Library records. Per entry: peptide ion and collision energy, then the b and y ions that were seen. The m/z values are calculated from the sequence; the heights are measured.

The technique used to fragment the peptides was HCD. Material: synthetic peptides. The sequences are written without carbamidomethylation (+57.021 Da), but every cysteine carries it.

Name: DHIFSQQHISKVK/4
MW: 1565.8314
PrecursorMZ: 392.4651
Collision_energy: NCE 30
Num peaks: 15
147.113 41 y1
246.181 13 y2
253.093 100 b2
300.642 3 b5^2+
356.229 11 y6^2+
366.177 97 b3
374.276 3 y3
420.259 5 y7^2+
461.308 21 y4
484.288 4 y8^2+
513.246 24 b4
527.804 24 y9^2+
574.392 14 y5
600.278 3 b5
711.451 9 y6

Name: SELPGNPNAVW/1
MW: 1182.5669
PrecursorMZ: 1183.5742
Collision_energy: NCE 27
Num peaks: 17
205.097 2 y1
217.082 3 b2
304.166 1 y2
330.166 3 b3
375.203 1 y3
427.219 2 b4
484.240 1 b5
489.246 1 y4
586.298 94 y5
598.283 22 b6
695.336 4 b7
700.341 4 y6
809.379 6 b8
854.416 100 y8
880.416 26 b9
967.500 21 y9
979.484 40 b10

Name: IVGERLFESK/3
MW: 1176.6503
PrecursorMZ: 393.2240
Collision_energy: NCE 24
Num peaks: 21
147.113 4 y1
213.160 6 b2
234.145 19 y2
270.181 1 b3
363.187 1 y3
390.224 1 y6^2+
399.224 1 b4
454.745 1 y7^2+
472.764 1 b8^2+
483.256 100 y8^2+
510.256 1 y4
516.280 1 b9^2+
532.790 66 y9^2+
555.325 1 b5
623.340 1 y5
668.409 1 b6
779.441 1 y6
815.477 1 b7
908.484 1 y7
944.520 1 b8
965.505 1 y8

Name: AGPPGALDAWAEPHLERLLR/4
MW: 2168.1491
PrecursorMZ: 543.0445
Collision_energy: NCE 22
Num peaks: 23
129.066 3 b2
226.119 9 b3
323.171 4 b4
345.214 4 y8^3+
380.193 2 b5
411.907 4 y10^3+
451.230 5 b6
473.933 8 y11^3+
497.612 4 y12^3+
517.317 25 y8^2+
535.955 3 y13^3+
564.314 3 b7
581.838 16 y9^2+
597.328 3 y15^3+
616.336 9 y16^3+
617.357 47 y10^2+
648.687 100 y17^3+
679.341 6 b8
681.037 23 y18^3+
710.396 13 y11^2+
745.915 8 y12^2+
750.378 6 b9
803.428 7 y13^2+

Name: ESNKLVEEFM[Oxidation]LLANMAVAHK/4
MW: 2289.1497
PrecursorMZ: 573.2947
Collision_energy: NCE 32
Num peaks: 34
147.113 31 y1
217.082 5 b2
284.172 62 y2
328.681 3 y6^2+
336.190 5 b6^2+
355.209 100 y3
385.703 6 y7^2+
405.551 5 y11^3+
421.221 18 y8^2+
454.277 68 y4
454.574 7 y12^3+
459.220 17 b4
465.232 16 b8^2+
477.763 15 y9^2+
525.314 90 y5
534.305 29 y10^2+
538.767 13 b9^2+
572.304 32 b5
607.823 96 y11^2+
612.284 13 b10^2+
656.355 30 y6
668.826 5 b11^2+
671.372 36 b6
681.357 44 y12^2+
745.878 13 y13^2+
770.398 40 y7
800.415 20 b7
810.400 28 y14^2+
841.435 83 y8
916.476 4 y16^2+
929.457 37 b8
954.519 32 y9
1067.603 10 y10
1076.526 14 b9